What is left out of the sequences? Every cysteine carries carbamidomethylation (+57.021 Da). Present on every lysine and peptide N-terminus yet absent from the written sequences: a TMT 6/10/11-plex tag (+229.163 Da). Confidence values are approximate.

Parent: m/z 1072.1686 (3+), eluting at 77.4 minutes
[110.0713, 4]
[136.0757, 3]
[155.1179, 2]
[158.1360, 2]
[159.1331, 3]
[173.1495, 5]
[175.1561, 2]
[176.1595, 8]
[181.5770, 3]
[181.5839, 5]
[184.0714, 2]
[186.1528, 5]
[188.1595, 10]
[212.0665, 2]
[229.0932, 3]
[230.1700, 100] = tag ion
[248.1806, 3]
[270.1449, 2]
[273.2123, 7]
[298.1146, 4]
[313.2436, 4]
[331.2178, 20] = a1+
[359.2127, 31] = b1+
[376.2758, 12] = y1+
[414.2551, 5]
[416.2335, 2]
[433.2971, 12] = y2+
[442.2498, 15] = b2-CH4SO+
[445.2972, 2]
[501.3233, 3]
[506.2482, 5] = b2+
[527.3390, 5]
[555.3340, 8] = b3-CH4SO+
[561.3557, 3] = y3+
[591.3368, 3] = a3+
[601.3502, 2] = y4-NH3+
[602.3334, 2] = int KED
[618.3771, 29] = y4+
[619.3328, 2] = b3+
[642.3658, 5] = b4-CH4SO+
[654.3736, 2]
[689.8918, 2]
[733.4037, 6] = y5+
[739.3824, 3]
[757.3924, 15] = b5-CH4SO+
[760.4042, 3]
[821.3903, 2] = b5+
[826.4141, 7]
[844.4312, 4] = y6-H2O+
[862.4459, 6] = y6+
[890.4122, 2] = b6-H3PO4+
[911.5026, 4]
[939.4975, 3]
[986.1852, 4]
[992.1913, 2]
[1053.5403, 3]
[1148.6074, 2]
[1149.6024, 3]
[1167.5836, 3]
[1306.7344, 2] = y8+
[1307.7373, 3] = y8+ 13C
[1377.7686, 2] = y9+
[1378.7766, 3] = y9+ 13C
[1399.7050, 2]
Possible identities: {"EM(+15.99)LSDS(+79.97)LNNS(+79.97)NNIASKEDGQGK": "good, 90%", "EM(+15.99)LS(+79.97)DSLNNS(+79.97)NNIASKEDGQGK": "speculative, 5%"}
Same sequence; the site is what is uncertain.
Mods: oxidation on M2, phosphorylation on S6 and phosphorylation on S10
Calculated monoisotopic mass: 3213.4871 Da
Explained intensity: 68%
Cleavages seen: 12 of 21
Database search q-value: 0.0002
Precursor neutral mass: 3213.484 Da

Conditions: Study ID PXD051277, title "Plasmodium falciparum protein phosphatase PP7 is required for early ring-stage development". Sample origin: Plasmodium falciparum 3D7. Digestion protease: trypsin. The spectra come from Orbitrap Eclipse, and fragmentation was by HCD.